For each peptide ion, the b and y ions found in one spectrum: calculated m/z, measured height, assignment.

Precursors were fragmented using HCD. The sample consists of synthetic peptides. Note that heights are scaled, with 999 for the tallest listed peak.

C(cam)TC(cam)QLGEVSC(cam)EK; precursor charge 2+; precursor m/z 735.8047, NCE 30
147.11 : 90 "y_1"
262.09 : 240 "b_2"
276.16 : 30 "y_2"
422.12 : 180 "b_3"
436.19 : 120 "y_3"
523.22 : 460 "y_4"
550.17 : 200 "b_4"
605.27 : 90 "y_10^2"
622.29 : 250 "y_5"
663.26 : 110 "b_5"
720.28 : 30 "b_6"
751.33 : 100 "y_6"
808.35 : 999 "y_7"
921.43 : 579 "y_8"
1049.49 : 180 "y_9"
1209.52 : 330 "y_10"
1310.57 : 30 "y_11"

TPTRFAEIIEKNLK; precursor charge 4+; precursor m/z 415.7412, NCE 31
147.11 : 370 "y_1"
199.11 : 40 "b_2"
251.67 : 20 "y_4^2"
260.20 : 120 "y_2"
316.19 : 50 "y_5^2"
337.68 : 150 "b_6^2"
372.73 : 260 "y_6^2"
374.24 : 270 "y_3"
402.21 : 110 "b_7^2"
429.28 : 130 "y_7^2"
487.95 : 470 "y_12^3"
493.80 : 30 "y_8^2"
502.33 : 340 "y_4"
515.29 : 60 "b_9^2"
520.30 : 999 "y_13^3"
602.85 : 30 "y_10^2"
603.32 : 30 "b_5"
631.38 : 849 "y_5"
674.36 : 70 "b_6"
731.42 : 120 "y_12^2"
744.46 : 490 "y_6"
803.40 : 140 "b_7"
857.55 : 90 "y_7"
916.49 : 60 "b_8"

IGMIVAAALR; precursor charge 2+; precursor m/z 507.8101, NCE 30
171.11 : 110 "b_2"
175.12 : 90 "y_1"
288.20 : 20 "y_2"
302.15 : 420 "b_3"
357.24 : 20 "y_7^2"
359.24 : 60 "y_3"
415.24 : 90 "b_4"
422.76 : 10 "y_8^2"
430.28 : 180 "y_4"
501.31 : 589 "y_5"
514.31 : 20 "b_5"
600.38 : 999 "y_6"
713.47 : 380 "y_7"
844.51 : 100 "y_8"
901.53 : 370 "y_9"

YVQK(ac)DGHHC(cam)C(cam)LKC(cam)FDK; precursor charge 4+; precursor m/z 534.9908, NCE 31
147.11 : 549 "y_1"
262.14 : 260 "y_2"
263.14 : 460 "b_2"
391.20 : 60 "b_3"
409.21 : 110 "y_3"
485.73 : 40 "y_7^2"
487.88 : 300 "y_11^3"
526.22 : 190 "y_12^3"
565.74 : 290 "y_8^2"
569.24 : 380 "y_4"
576.92 : 140 "b_13^3"
582.92 : 789 "y_13^3"
625.61 : 959 "y_14^3"
625.94 : 609 "b_14^3"
634.27 : 779 "y_9^2"
658.63 : 819 "y_15^3"
676.33 : 40 "b_5"
697.33 : 170 "y_5"
702.80 : 210 "y_10^2"
731.31 : 480 "y_11^2"
788.83 : 999 "y_12^2"
810.42 : 70 "y_6"
864.87 : 300 "b_13^2"
873.88 : 999 "y_13^2"
937.91 : 50 "y_14^2"
970.45 : 170 "y_7"
1130.48 : 230 "y_8"
1267.54 : 40 "y_9"

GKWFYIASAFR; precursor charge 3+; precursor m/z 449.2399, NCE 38
175.12 : 400 "y_1"
186.12 : 140 "b_2"
240.63 : 10 "y_4^2"
322.19 : 200 "y_2"
372.20 : 100 "b_3"
393.22 : 270 "y_3"
480.26 : 829 "y_4"
519.27 : 130 "b_4"
551.29 : 999 "y_5"
664.38 : 110 "y_6"
682.33 : 140 "b_5"
795.42 : 20 "b_6"
827.44 : 10 "y_7"

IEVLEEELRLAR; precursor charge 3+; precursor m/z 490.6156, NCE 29
175.12 : 40 "y_1"
243.13 : 210 "b_2"
342.20 : 30 "b_3"
379.24 : 20 "y_6^2"
443.76 : 50 "y_7^2"
508.28 : 110 "y_8^2"
564.82 : 350 "y_9^2"
614.36 : 999 "y_10^2"
678.88 : 579 "y_11^2"

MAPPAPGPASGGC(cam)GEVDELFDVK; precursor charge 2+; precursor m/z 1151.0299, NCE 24
246.18 : 30 "y_2"
468.23 : 40 "b_5"
917.42 : 140 "y_18^2"
1049.99 : 999 "y_21^2"
1085.51 : 10 "y_22^2"
1833.83 : 50 "y_18"

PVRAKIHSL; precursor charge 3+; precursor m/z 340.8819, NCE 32
110.07 : 999 "imm H"
132.10 : 300 "y_1"
177.12 : 40 "b_3^2"
197.13 : 60 "b_2"
219.13 : 230 "y_2"
276.68 : 20 "b_5^2"
353.23 : 599 "b_3"
356.19 : 60 "y_3"
401.76 : 180 "b_7^2"
412.76 : 20 "y_7^2"
424.27 : 30 "b_4"
445.27 : 80 "b_8^2"
462.29 : 90 "y_8^2"
552.36 : 180 "b_5"
665.45 : 50 "b_6"

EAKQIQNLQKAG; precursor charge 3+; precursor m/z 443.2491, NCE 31
147.08 : 169 "y_2"
201.09 : 61 "b_2"
202.12 : 15 "y_4^2"
258.66 : 138 "y_5^2"
275.17 : 999 "y_3"
329.18 : 108 "b_3"
403.23 : 707 "y_4"
406.72 : 31 "b_7^2"
436.25 : 31 "y_8^2"
457.24 : 277 "b_4"
500.28 : 31 "y_9^2"
516.31 : 446 "y_5"
564.33 : 92 "y_10^2"
570.32 : 215 "b_5"
599.85 : 61 "y_11^2"
630.36 : 661 "y_6"
698.38 : 31 "b_6"
758.42 : 46 "y_7"
812.43 : 46 "b_7"
925.51 : 15 "b_8"

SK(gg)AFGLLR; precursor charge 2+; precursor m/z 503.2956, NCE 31
175.12 : 70 "y_1"
288.20 : 40 "y_2"
330.18 : 80 "b_2"
401.21 : 70 "b_3"
401.29 : 20 "y_3"
458.31 : 170 "y_4"
459.78 : 70 "y_7^2"
548.28 : 10 "b_4"
605.38 : 350 "y_5"
676.41 : 999 "y_6"